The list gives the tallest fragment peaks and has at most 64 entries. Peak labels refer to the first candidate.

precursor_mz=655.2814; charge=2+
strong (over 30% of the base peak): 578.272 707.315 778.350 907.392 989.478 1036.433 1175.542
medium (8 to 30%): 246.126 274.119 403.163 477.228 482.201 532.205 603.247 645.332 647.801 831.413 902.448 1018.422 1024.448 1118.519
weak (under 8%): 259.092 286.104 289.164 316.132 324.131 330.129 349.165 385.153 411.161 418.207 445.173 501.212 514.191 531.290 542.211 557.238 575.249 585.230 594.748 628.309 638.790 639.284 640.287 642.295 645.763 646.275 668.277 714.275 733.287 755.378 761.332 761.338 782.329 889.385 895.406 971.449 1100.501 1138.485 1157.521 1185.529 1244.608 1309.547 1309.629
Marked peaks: [(349.165, "y2 +C[Propionamide]R"), (477.228, "y3 +Q"), (578.272, "y4 +T"), (707.315, "y5 +E"), (778.350, "y6 +A"), (907.392, "y7 +E"), (1036.433, "y8 +E"), (274.119, "b2 +SW"), (403.163, "b3 +E"), (532.205, "b4 +E"), (603.247, "b5 +A"), (761.332, "y6-NH3"), (889.385, "y7-H2O"), (1018.422, "y8-H2O"), (385.153, "b3-H2O"), (514.191, "b4-H2O"), (585.230, "b5-H2O"), (714.275, "b6-H2O"), (246.126, "a2"), (575.249, "a5"), (646.275, "precursor-H2O++"), (1309.547, "precursor"), (259.092, "internal-EE"), (316.132, "internal-WE"), (330.129, "internal-EEA"), (445.173, "internal-WEE")]
Best hit: SWEEAETQC[Propionamide]R (99%)
Formula: C53H80N16O21S | Calculated monoisotopic mass: 1308.5405 Da | Explained intensity: 62% | Bonds covered: 7 of 9 | Neutral mass: 1308.548 Da | Stretches of unproven order: S1-W2, C9-R10

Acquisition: The sample under study is from Homo sapiens. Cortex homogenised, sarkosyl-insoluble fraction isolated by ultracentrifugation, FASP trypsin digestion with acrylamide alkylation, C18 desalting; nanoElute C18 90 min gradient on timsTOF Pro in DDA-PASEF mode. Conditions of this sample: material: cerebral cortex; clinical group: chronic traumatic encephalopathy; extract: sarkosyl-insoluble fraction. Proteins were proteolysed with trypsin. Tandem mass spectra were obtained on timsTOF Pro.